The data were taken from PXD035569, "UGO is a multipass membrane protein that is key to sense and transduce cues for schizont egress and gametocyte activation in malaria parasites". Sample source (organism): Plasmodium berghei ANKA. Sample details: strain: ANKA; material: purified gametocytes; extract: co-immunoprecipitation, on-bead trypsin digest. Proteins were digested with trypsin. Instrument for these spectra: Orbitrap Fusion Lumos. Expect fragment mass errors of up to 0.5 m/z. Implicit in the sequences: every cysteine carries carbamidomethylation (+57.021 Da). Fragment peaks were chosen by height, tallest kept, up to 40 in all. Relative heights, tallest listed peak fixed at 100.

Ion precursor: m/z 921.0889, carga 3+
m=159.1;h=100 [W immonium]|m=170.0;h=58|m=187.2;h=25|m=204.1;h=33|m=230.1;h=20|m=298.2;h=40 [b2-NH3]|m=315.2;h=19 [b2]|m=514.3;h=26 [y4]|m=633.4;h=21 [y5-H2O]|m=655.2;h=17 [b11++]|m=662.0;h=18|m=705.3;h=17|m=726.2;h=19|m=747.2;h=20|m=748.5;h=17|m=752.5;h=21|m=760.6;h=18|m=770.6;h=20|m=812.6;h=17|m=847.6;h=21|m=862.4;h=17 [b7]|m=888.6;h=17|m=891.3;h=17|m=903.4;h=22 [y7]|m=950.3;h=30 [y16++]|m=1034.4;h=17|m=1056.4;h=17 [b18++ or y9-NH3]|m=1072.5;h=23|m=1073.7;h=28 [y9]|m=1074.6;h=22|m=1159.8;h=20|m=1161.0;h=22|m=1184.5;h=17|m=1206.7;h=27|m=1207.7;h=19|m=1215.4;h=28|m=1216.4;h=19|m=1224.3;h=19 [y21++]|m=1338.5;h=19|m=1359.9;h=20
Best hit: WQQGNTFTCSVLHEGLHN[+0.9840]HHTEK
Est. probability: 35%
Could also be: WQQGN[+0.9840]TFTCSVLHEGLHNHHTEK (25%); WQQ[+0.9840]GNTFTCSVLHEGLHNHHTEK (15%); something unlisted (25%)
Positional isomers that this scan does not fully resolve.